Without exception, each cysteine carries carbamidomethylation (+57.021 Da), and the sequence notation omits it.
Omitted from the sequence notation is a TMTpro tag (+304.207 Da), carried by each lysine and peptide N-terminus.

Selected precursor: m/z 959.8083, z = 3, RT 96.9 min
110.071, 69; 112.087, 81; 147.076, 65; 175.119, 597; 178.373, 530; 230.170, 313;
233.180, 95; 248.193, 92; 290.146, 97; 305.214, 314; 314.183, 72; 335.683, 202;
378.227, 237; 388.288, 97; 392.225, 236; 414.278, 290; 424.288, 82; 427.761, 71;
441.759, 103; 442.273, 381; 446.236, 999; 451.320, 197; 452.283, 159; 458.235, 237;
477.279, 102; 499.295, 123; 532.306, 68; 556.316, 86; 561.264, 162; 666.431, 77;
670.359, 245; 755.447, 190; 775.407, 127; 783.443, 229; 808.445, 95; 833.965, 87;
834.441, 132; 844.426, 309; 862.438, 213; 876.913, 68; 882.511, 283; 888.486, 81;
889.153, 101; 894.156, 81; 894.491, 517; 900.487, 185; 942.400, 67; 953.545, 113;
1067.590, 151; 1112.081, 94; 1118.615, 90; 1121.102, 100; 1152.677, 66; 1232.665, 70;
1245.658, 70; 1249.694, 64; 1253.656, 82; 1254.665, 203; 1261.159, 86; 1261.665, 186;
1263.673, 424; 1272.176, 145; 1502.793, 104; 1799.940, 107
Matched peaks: [(175.119, "y1"), (290.146, "y2"), (446.236, "y4"), (561.264, "y5"), (442.273, "b1"), (499.295, "b2"), (556.316, "b3"), (670.359, "b5"), (335.683, "b5++"), (783.443, "b6"), (392.225, "b6++"), (882.511, "b7"), (441.759, "b7++"), (953.545, "b8"), (477.279, "b8++"), (1067.590, "b9"), (1249.694, "b11-H3PO4"), (1245.658, "b19-H3PO4++"), (414.278, "a1"), (755.447, "a6"), (110.071, "imm. H"), (112.087, "imm. R-NH3"), (305.214, "whole tag")]
Suggested sequence: HGGGGIVANLS[+79.9663]EQS[+79.9663]LKDGVDR (0.99)
Modifications: phosphorylation on S11 and phosphorylation on S14
Molecular formula: C103[13C]14H197N31[15N]4O44P2
Theoretical neutral mass: 2876.4080 Da
Backbone bonds with an ion: 12 of 20
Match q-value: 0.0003
Taxon: Mus musculus
Order taken from the database: L10-K16, G18-V19

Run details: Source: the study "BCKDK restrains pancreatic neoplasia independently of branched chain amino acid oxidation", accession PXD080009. Sample organism: Mus musculus. The sample: material: pancreas tissue; extract: phosphopeptide enrichment (Fe-NTA). Protease for the digest: trypsin. MS instrument: Orbitrap Fusion Lumos | fragmentation: HCD.